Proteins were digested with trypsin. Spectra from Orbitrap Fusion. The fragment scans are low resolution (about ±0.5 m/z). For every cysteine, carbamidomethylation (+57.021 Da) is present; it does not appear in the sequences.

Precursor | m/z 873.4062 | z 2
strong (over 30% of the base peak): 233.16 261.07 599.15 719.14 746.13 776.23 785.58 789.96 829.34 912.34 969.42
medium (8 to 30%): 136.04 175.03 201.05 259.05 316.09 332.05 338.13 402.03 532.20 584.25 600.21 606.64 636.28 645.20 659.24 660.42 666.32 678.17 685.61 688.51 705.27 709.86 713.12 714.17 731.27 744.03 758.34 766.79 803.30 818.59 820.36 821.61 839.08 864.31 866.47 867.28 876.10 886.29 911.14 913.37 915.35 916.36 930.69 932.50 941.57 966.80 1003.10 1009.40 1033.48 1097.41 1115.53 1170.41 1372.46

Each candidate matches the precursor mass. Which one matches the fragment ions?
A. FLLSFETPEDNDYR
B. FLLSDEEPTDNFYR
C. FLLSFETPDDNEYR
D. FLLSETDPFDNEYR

Chosen: B (FLLSDEEPTDNFYR). Matched ions (b and y): 5 for A, 9 for B, 5 for C and 4 for D.

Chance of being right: 99%
Peak annotations: {"912.34": "y7", "599.15": "y4", "233.16": "a2", "261.07": "b2", "1170.41": "y9", "1372.46": "y11", "175.03": "y1", "600.21": "y4 isotope", "338.13": "y2", "714.17": "y5", "136.04": "immonium Y", "864.31": "precursor-H2O++", "705.27": "b6"}